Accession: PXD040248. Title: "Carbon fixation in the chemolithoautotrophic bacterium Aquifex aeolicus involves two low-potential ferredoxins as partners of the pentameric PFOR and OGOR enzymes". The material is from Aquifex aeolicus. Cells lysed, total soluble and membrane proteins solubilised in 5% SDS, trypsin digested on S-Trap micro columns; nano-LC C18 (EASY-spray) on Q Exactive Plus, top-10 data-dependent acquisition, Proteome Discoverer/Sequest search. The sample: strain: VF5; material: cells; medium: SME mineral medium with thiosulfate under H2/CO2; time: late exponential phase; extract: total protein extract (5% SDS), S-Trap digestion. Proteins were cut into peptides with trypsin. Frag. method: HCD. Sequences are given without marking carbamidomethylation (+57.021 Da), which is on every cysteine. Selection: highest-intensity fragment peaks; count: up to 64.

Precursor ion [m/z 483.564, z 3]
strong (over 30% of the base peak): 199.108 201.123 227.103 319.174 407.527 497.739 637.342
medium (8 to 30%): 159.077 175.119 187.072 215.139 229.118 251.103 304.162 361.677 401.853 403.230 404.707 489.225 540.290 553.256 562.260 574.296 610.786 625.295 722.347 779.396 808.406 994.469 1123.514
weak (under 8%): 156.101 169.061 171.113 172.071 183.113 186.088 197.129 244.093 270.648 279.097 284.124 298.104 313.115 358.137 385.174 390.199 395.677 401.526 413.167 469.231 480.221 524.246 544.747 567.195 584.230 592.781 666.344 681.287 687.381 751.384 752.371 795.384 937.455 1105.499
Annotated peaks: 175.119 y1, 304.162 y2, 403.230 y3, 540.290 y4, 270.648 y4++, 637.342 y5, 319.174 y5++, 751.384 y6, 808.406 y7, 404.707 y7++, 937.455 y8, 469.231 y8++, 994.469 y9, 497.739 y9++, 1123.514 y10, 562.260 y10++, 610.786 y11++, 407.527 y11+++, 229.118 b2, 489.225 y9-NH3++, 1105.499 y10-H2O, 553.256 y10-H2O++, 201.123 a2, 159.077 internal EG-CO, 169.061 internal EG-H2O, 172.071 internal GN, 187.072 internal EG, 199.108 internal PE-CO, 227.103 internal PE, 244.093 internal GEG, 284.124 internal PEG, 358.137 internal GEGN, 413.167 internal PEGE, 584.230 internal PEGEGN
Top hit: DLPEGEGNPHVER
Assignment confidence: 99%
Chemical formula: C60H93N19O23
Calculated monoisotopic mass: 1447.6692 Da
Protein match: Ribosome-binding ATPase YchF (ychF, O66865)
Protein positions: 216-228
Stretches of unproven order: D1-L2